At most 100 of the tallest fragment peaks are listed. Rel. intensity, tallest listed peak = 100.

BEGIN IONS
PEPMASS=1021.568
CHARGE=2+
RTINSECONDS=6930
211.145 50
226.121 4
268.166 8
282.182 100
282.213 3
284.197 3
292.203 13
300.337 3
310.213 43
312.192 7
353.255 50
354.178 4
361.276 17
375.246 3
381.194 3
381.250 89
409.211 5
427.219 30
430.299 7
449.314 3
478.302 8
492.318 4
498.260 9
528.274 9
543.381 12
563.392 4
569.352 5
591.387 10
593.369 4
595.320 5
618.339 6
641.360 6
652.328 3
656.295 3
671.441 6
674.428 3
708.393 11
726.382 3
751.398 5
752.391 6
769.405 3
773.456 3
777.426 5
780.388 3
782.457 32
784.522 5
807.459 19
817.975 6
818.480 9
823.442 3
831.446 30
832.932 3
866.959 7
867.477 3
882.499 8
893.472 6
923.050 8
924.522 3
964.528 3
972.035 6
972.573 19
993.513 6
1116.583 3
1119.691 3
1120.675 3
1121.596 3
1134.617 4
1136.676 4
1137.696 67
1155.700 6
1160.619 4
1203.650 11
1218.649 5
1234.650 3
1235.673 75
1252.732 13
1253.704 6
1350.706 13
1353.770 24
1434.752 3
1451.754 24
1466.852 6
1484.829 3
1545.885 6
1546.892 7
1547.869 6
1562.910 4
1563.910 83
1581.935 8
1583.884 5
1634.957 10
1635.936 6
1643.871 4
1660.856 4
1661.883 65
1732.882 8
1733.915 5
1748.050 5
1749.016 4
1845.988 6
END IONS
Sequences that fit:
#1 VPLAPITDPQQLQLS(+79.97)PLK(+4.03) - 0.99
Modified residues: phosphorylation on S15 and a SILAC label on K18; Elemental formula: C90H149[2H]4N22O29P; Theoretical neutral mass: 2041.1163 Da; From protein: Ribonucleoside-diphosphate reductase subunit M2 (RRM2, P31350); Protein positions: 6-23; Organism: Homo sapiens; Residues whose order the peaks leave open: P9-Q11, L12-Q13, P16-K18
Annotation: 211.15 int(PL), 226.12 int(PQ), 282.18 int(PLA), 282.21 a3, 292.20 b3-H2O, 310.21 b3, 312.19 int(PIT), 353.26 a4, 354.18 int(PQQ), 361.28 y3, 381.25 b4, 427.22 int(PITD), 430.30 y4-H3PO4, 478.30 b5, 492.32 int(PLAPI), 528.27 y4, 543.38 y5-H3PO4, 563.39 a6, 569.35 y10-H3PO4²⁺, 591.39 b6, 593.37 int(PLAPIT), 595.32 int(PQQLQ), 618.34 y10²⁺, 641.36 y5, 652.33 int(PITDPQ), 671.44 y6-H3PO4, 674.43 b7-H2O, 726.38 y12²⁺, 751.40 y6-H2O, 752.39 y6-NH3, 782.46 y14-H3PO4²⁺, 784.52 y7-H3PO4, 807.46 b8, 817.98 y15-H3PO4²⁺, 818.48 y15-H3PO4²⁺ M+1, 831.45 y14²⁺, 866.96 y15²⁺, 882.50 y7, 923.05 y17-H3PO4²⁺, 972.04 y17²⁺, 972.57 p-H3PO4²⁺, 1121.60 y9-NH3, 1137.70 y10-H3PO4, 1160.62 b11, 1218.65 y10-NH3, 1235.67 y10, 1252.73 y11-H3PO4, 1350.71 y11, 1353.77 y12-H3PO4, 1451.75 y12, 1466.85 y13-H3PO4, 1563.91 y14-H3PO4, 1583.88 b15-H3PO4, 1634.96 y15-H3PO4, 1643.87 y14-H2O, 1661.88 y14, 1748.05 y16-H3PO4, 1845.99 y16

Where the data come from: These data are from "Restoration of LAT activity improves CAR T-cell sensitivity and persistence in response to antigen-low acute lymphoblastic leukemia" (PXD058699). The analysed material came from Homo sapiens. Conditions of this sample: strain: Jurkat (CD22BBz CAR clone) co-incubated with NALM6; material: cells; time: 15 min co-incubation; extract: phosphopeptides (TiO2 and Fe-NTA enrichment); fraction: high pH fraction 6. The sample was digested using trypsin. Acquisition: HCD on Q Exactive HF-X.